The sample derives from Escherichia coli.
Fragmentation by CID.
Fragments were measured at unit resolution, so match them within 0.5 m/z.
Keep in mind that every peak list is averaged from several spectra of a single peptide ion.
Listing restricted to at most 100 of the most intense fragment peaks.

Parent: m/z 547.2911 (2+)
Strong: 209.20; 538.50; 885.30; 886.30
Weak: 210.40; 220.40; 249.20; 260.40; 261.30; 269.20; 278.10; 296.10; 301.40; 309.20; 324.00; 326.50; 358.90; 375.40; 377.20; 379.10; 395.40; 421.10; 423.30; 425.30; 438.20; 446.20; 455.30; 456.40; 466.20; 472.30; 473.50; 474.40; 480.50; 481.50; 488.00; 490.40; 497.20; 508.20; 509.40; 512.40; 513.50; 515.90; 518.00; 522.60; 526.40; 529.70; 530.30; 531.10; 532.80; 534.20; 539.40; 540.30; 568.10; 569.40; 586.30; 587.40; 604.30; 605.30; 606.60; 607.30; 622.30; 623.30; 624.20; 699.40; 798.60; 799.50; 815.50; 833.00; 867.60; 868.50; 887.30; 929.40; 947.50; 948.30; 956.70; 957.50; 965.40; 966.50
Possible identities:
1. HASVINPNNK (confidence 0.99)
Modified residues: none
Elemental formula: C46H76N16O15
Explained intensity: 63%
Order not shown by the fragments: P7-N9
Fragment annotation: 472.30: y(4), 586.30: y(5), 699.40: y(6), 798.60: y(7), 885.30: y(8), 956.70: y(9), 209.20: b(2), 296.10: b(3), 395.40: b(4), 508.20: b(5), 622.30: b(6), 947.50: b(9), 455.30: y(4)-17, 867.60: y(8)-18, 278.10: b(3)-18, 377.20: b(4)-18, 490.40: b(5)-18, 604.30: b(6)-18, 929.40: b(9)-18, 538.50: precursor-18^2, 456.40: y(4)-17+i, 509.40: b(5)+i, 587.40: y(5)+i, 623.30: b(6)+i, 799.50: y(7)+i, 886.30: y(8)+i